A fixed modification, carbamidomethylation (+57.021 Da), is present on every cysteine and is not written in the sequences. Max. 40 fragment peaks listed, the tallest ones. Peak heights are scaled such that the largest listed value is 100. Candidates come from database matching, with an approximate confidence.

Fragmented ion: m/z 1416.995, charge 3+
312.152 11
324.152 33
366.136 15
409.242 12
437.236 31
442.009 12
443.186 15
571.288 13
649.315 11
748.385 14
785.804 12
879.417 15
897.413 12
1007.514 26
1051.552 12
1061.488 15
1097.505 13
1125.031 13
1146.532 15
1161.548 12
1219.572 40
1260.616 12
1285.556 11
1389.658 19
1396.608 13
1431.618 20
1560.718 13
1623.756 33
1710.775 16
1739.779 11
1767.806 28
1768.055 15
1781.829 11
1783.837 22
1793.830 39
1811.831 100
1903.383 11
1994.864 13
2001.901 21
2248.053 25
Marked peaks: 312.152 internal PDV, 324.152 internal PPE, 437.236 internal PPEL, 443.186 internal ANEQ, 571.288 internal PDVMK, 649.315 internal PPELPD, 897.413 b16-H2O++, 1161.548 b10, 1219.572 y23++, 1260.616 b11, 1389.658 b12, 1431.618 y14, 1623.756 b14, 1710.775 b15, 1783.837 a16, 1793.830 b16-H2O, 1811.831 b16, 2001.901 y19, 2248.053 b20
Best hit: LGDDSFEQLRVESFSTPPELPDVMKPQDSGSTANEQAVQ
Confidence: 0.60
Other possibilities: something unlisted - 0.40
Observed mass: 4247.963 Da

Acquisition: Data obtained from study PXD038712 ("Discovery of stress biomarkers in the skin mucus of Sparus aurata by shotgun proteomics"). Sample: Sparus aurata. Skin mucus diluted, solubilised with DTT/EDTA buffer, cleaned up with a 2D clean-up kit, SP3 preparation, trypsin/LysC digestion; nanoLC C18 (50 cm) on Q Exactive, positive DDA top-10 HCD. Sample conditions: material: skin mucus; treatment: hypoxia. Protein digestion was performed with trypsin. The measurements were made on Q Exactive.